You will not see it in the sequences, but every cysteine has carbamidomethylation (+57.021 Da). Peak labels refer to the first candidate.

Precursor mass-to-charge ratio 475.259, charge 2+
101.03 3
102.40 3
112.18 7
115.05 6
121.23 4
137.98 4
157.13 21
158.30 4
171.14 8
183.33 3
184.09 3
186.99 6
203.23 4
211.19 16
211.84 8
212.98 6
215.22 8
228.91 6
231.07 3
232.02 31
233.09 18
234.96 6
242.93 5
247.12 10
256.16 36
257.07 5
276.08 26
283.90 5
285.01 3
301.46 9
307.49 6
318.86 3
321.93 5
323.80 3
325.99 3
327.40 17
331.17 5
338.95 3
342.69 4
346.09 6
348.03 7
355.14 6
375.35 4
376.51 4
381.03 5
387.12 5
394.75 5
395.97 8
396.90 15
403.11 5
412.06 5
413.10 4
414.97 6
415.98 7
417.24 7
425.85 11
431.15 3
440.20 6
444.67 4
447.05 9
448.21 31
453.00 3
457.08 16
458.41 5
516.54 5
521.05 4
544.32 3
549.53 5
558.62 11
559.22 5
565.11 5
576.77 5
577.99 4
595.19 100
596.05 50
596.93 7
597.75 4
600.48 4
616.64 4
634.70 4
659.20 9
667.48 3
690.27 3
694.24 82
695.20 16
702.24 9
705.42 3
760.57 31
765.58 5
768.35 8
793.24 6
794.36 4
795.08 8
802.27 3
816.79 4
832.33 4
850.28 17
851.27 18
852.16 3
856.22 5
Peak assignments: y2 = 232.02, y4 = 448.21, y5 = 595.19, y6 = 694.24, y7 = 793.24, y8 = 850.28, y8^2 = 425.85, b2 = 157.13, b3 = 256.16, b4 = 355.14, y8-H2O = 832.33, y5 isotope = 596.05, y6 isotope = 695.20, y7 isotope = 794.36
Plausible peptides:
* VGVVFTDGR [99%]
Theoretical neutral mass: 948.5029 Da; Matched intensity: 43%; Bond coverage: 6 of 8; Protein: Matrilin-1 (MATN1, A0A4X1SK61); Measured neutral mass: 948.503 Da

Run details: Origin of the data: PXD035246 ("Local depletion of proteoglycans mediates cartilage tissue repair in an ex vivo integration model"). Sample origin: Sus scrofa domesticus. The peptides result from digestion with trypsin. Mass spectrometer: Orbitrap Fusion Lumos. Fragmentation method: HCD. Fragment m/z values are accurate only to about 0.5.